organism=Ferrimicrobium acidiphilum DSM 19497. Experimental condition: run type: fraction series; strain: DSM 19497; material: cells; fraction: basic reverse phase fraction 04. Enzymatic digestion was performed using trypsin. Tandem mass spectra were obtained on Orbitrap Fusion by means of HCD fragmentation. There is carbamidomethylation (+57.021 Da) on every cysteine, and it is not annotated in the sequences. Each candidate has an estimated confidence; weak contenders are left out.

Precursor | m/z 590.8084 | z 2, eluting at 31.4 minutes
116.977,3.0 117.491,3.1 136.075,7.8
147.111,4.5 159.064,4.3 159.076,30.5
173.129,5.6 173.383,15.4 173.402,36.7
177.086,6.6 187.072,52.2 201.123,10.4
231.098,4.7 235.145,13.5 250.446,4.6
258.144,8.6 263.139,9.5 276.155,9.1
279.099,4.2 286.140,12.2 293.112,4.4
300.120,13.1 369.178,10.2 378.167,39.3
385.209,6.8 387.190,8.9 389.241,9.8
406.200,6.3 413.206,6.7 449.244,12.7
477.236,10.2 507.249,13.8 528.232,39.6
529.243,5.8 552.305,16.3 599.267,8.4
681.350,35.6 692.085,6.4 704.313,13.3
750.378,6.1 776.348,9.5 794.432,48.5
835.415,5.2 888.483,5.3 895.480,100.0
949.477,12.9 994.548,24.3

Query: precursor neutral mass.
Using (m/z − 1.00728) × 2, the mass is 1179.602 Da.

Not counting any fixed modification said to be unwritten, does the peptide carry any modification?
Modifications to report: none.

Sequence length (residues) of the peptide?
10 residues in total.

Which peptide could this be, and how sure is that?
DAVTIEYIEK
Chance of being right: 99%

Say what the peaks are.
147.111 [y_1], 276.155 [y_2], 389.241 [y_3], 552.305 [y_4], 681.350 [y_5], 794.432 [y_6], 895.480 [y_7], 994.548 [y_8], 187.072 [b_2], 286.140 [b_3], 387.190 [b_4], 369.178 [b_4-H2O], 159.076 [a_2], 258.144 [a_3], 173.129 [internal VT-CO], 201.123 [internal VT], 293.112 [internal EY], 406.200 [internal IEY], 507.249 [internal TIEY], 136.075 [imm(Y)]

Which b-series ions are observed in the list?
b2, b3 and b4.